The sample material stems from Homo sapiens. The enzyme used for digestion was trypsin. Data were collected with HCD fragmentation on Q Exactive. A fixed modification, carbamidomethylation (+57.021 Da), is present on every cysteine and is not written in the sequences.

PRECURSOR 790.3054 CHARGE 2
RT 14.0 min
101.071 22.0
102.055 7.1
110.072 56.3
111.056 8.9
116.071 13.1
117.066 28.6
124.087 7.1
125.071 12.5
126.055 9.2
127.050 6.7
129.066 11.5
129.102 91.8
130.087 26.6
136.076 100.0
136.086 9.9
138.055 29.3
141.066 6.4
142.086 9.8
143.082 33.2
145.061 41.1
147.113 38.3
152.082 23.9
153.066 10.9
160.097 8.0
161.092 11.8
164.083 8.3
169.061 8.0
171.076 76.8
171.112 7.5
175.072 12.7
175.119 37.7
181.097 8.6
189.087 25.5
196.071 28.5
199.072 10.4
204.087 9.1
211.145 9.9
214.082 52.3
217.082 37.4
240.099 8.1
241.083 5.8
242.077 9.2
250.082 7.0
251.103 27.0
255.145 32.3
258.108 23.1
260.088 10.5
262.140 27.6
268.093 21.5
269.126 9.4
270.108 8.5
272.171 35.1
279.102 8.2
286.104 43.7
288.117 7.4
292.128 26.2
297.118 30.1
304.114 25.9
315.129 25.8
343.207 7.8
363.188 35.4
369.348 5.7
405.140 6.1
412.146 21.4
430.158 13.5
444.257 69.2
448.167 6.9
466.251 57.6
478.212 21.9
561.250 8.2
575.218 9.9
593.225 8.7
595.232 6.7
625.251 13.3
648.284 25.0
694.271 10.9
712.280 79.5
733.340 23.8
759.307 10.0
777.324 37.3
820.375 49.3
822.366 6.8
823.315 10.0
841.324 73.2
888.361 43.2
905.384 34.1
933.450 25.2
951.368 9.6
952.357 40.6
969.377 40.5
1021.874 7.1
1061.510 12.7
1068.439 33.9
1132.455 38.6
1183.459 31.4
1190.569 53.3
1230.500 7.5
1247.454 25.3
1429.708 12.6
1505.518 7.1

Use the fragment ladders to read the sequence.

The precursor ion (m/z 790.3054, charge 2+) has a neutral mass of 1578.596 Da.

Here is the y series, read from the C-terminus and starting from water plus a proton (19.018):
y1 147.113: +128.095 = K
y2 262.140: +115.027 = D
y3 363.188: +101.048 = T
y4 478.212: +115.024 = D
y5 625.251: +147.039 = M(+15.99)
y6 712.280: +87.029 = S
y7 841.324: +129.044 = E
y8 969.377: +128.053 = Q
y9 1132.455: +163.078 = Y
From the last y ion to the intact peptide (MH+): 447.15 = a gap, not read here

The b ladder begins at 1.007 (a proton) and is read from the N-terminus:
b2 145.061: +144.054 = a gap that may be G + S (this step gives no order)
b? 448.167: +303.106 = a gap, not read here

Sequence with mass gaps: {144.054}{303.106}YQESM(+15.99)DTDK.

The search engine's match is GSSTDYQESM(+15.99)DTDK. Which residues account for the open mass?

GS weighs 144.053, for the gap of 144.054.
STD weighs 303.107, for the gap of 303.106.
The peptide's calculated mass is 1578.599 Da.

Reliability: confident
Annotation:
101.071 → imm(Q)
102.055 → imm(E)
117.066 → a2
127.050 → b2-H2O
129.102 → y1-H2O
130.087 → y1-NH3
136.076 → imm(Y)
145.061 → b2
147.113 → y1
214.082 → b3-H2O
262.140 → y2
286.104 → int STD-H2O
304.114 → int STD
315.129 → b4-H2O
363.188 → y3
430.158 → b5-H2O
448.167 → b5
478.212 → y4
561.250 → y5-CH4SO
593.225 → b6-H2O
625.251 → y5
648.284 → y6-CH4SO
694.271 → y6-H2O
712.280 → y6
777.324 → y7-CH4SO
823.315 → y7-H2O
841.324 → y7
905.384 → y8-CH4SO
951.368 → y8-H2O
952.357 → y8-NH3
969.377 → y8
1132.455 → y9